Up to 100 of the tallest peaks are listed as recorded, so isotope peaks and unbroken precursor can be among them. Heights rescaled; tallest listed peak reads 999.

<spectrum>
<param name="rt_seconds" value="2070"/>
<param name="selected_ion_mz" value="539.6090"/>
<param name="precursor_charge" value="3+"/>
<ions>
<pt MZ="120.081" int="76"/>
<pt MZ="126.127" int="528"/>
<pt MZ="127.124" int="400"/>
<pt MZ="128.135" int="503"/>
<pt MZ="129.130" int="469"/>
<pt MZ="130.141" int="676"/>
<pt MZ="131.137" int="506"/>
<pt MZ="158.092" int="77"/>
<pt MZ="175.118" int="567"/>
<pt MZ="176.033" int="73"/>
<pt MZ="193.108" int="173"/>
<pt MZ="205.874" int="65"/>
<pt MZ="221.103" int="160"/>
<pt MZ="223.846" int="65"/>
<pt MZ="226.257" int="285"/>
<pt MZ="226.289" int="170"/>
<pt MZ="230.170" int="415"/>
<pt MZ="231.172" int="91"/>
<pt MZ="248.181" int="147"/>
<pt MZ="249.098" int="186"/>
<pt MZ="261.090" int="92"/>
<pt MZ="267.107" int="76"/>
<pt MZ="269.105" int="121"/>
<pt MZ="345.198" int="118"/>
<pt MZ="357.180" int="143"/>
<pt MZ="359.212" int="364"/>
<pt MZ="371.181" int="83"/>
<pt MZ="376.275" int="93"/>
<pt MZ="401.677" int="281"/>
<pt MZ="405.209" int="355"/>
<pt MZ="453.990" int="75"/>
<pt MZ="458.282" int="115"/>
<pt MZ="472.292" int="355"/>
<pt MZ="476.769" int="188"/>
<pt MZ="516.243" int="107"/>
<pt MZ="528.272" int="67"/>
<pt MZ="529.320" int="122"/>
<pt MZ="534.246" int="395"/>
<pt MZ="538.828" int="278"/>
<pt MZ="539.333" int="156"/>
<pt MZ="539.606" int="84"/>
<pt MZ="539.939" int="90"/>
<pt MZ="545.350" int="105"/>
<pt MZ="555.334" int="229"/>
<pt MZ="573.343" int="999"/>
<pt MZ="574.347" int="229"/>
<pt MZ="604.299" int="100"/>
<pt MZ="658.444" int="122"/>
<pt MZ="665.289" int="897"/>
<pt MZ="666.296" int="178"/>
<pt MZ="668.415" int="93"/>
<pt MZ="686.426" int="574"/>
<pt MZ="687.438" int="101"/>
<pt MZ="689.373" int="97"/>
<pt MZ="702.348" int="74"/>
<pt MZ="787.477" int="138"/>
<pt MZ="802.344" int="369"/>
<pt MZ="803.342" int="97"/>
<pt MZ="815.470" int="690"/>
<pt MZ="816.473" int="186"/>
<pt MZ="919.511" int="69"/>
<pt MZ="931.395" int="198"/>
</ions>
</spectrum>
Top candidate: [TMT6plex]-ELTLEHMETER (confidence 99%)
Precursor error: -1.7 ppm; Cleavages seen: 9 of 10; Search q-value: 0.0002; Organism: Homo sapiens; Observed mass: 1615.805 Da; Residues whose order the peaks leave open: T9-E10
Ion assignments: 175.118 [y1 +R], 405.209 [y3 +TE], 534.246 [y4 +E], 665.289 [y5 +M], 802.344 [y6 +H], 401.677 [y6(2+)], 931.395 [y7 +E], 359.212 [b1 +[TMT6plex]-E], 472.292 [b2 +L], 573.343 [b3 +T], 686.426 [b4 +L], 815.470 [b5 +E], 476.769 [b6(2+) +H], 158.092 [y1-17], 516.243 [y4-18], 555.334 [b3-18], 668.415 [b4-18], 545.350 [a3], 787.477 [a5], 539.606 [precursor(3+)], 249.098 [int. EH-18], 261.090 [int. ME], 267.107 [int. EH], 269.105 [int. HM], 230.170 [whole tag], 126.127 [tag reporter], 127.124 [tag reporter], 128.135 [tag reporter], 129.130 [tag reporter], 130.141 [tag reporter], 131.137 [tag reporter], 231.172 [whole tag 13C], 539.939 [precursor(3+) 13C], 574.347 [b3 13C], 666.296 [y5 13C], 803.342 [y6 13C], 816.473 [b5 13C]

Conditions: This sample is of Homo sapiens origin. Cell pellets lysed in SDT buffer, FASP trypsin digestion, TMT 6-plex labelling, high-pH reverse-phase fractionation, nanoLC C18 separation, Orbitrap data-dependent top10 HCD acquisition in positive mode. The sample: strain: SaOS-2; material: osteosarcoma cells; tmt mix: MST4 overexpression and empty vector control, three replicates each. The enzyme used for digestion was trypsin. Note that the data were acquired on Orbitrap Fusion with HCD fragmentation.